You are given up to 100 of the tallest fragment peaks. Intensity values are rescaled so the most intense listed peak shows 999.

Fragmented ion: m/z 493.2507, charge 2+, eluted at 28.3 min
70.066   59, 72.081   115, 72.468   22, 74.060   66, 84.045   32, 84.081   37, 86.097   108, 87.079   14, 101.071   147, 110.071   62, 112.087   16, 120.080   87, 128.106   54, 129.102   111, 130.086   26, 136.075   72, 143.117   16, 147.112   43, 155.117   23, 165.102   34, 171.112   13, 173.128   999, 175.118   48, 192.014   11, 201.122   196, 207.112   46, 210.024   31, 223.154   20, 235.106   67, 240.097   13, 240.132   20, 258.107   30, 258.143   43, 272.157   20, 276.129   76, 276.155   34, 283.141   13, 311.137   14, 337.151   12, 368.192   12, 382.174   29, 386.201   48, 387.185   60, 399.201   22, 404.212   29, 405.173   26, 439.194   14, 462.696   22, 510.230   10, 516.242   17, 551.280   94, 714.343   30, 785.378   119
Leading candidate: TVAYFQEK
Assignment confidence: confident, 99%
Lower-ranked matches: none in contention
Mods: none
Molecular formula: C46H68N10O14
Theoretical neutral mass: 984.4916 Da
Precursor mass error: -4.9 ppm
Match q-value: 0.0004
Source protein: Putative UDP-glucose 4-epimerase (NITMOv2_4165, A0A0K2GHX0)
Observed mass: 984.487 Da
Residues whose order the peaks leave open: T1-V2
What each peak is:
72.081,imm(V)
74.060,a1
84.045,imm(E-H2O)
84.081,imm(K-NH3)
101.071,imm(Q)
120.080,imm(F)
129.102,y1-H2O
130.086,y1-NH3
136.075,imm(Y)
143.117,int. VA-CO
147.112,y1
171.112,int. VA
173.128,a2
201.122,b2
207.112,int. AY-CO
235.106,int. AY
240.097,int. QE-H2O
258.107,int. QE
258.143,y2-H2O
272.157,b3
276.155,y2
283.141,int. YF-CO
311.137,int. YF
382.174,int. AYF
386.201,y3-H2O
387.185,y3-NH3
404.212,y3
405.173,int. FQE
439.194,int. YFQ
510.230,int. AYFQ
551.280,y4
714.343,y5
785.378,y6

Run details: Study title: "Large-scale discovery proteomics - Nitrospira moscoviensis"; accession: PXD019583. Taxonomy: Nitrospira moscoviensis. Sample details: run type: fraction series; strain: M-1; genome: NZ_CP011801.1; material: cells; medium: NOB mineral salts medium with nitrite; setting: membrane bioreactor, steady state; extract: soluble protein fraction, high pH reversed-phase fractionated; fraction: high pH fraction 3. The proteins had been digested by trypsin. The mass spectrometer was Q Exactive.